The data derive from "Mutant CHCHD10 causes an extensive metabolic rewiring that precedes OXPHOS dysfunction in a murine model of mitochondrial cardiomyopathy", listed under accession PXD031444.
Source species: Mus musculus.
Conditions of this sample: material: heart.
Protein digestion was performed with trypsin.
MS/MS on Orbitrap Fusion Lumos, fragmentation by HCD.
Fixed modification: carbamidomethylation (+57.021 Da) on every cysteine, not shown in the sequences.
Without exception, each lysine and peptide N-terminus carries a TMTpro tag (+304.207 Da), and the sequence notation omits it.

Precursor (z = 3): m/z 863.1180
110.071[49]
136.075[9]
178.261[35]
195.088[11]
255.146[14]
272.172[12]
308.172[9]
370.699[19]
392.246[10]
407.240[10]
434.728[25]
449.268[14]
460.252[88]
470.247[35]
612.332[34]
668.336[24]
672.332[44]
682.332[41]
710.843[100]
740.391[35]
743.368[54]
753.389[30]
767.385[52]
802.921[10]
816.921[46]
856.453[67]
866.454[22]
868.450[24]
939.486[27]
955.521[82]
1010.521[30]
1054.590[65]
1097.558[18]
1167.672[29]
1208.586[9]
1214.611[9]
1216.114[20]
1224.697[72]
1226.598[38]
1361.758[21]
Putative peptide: SGYQQAASEHGLVVIAPDTSPR
Conf.: very high
Modified residues: only the fixed ones | Chemical formula: C106[13C]7H180N30[15N]2O37 | Monoisotopic mass: 2586.3363 Da | Mass error: -1.6 ppm | Share of listed intensity explained: 85% | Cleavages seen: 18 of 21 | Organism: Mus musculus
Labelled peaks: 110.071 [imm(H)]; 136.075 [imm(Y)]; 195.088 [int HG]; 255.146 [y_2-NH3]; 272.172 [y_2]; 308.172 [int HGL]; 392.246 [b_1]; 407.240 [int HGLV]; 449.268 [b_2]; 460.252 [y_4]; 612.332 [b_3]; 672.332 [y_6]; 682.332 [b_10++]; 710.843 [b_11++]; 740.391 [b_4]; 743.368 [y_7]; 767.385 [b_12++]; 816.921 [b_13++]; 856.453 [y_8]; 866.454 [b_14++]; 868.450 [b_5]; 939.486 [b_6]; 955.521 [y_9]; 1010.521 [b_7]; 1054.590 [y_10]; 1097.558 [b_8]; 1167.672 [y_11]; 1208.586 [b_9-H2O]; 1224.697 [y_12]; 1226.598 [b_9]; 1361.758 [y_13]